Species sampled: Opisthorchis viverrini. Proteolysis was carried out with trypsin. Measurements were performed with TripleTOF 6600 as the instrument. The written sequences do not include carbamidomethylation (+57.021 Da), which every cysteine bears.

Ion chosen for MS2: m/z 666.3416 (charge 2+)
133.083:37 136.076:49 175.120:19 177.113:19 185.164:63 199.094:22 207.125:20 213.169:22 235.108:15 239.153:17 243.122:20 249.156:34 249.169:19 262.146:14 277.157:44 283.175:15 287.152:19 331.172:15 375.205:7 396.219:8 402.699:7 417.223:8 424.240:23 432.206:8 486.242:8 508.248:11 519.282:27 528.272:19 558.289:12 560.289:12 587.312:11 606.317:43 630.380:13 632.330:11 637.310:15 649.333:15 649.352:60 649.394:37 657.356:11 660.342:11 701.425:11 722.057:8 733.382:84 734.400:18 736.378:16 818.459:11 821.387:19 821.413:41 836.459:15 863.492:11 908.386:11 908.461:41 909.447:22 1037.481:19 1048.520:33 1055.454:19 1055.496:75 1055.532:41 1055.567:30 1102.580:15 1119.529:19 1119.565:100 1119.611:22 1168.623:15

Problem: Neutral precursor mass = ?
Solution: A neutral mass of 1330.669 Da follows from (m/z − 1.00728) × 2.

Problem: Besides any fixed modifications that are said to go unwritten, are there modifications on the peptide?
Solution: No, nothing to report.

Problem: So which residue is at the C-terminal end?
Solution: R, that is, arginine.

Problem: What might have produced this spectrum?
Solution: YLFSSQSSGISR
ID confidence: fairly high

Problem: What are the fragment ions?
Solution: 1055.496 (y10), 136.076 (imm Y), 277.157 (b2), 606.317 (y6), 821.413 (y8), 908.461 (y9), 249.156 (a2), 519.282 (y5), 175.120 (y1), 528.272 (y10(2+)), 1037.481 (y10-H2O), 734.400 (y7), 1168.623 (y11), 262.146 (y2), 396.219 (a3), 402.699 (y8-NH3(2+))

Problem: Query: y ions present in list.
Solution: y1, y2, y5, y6, y7, y8, y9, y10 and y11.

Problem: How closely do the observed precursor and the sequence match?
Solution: Compared with the calculated m/z (666.3331), the error amounts to +12.7 ppm.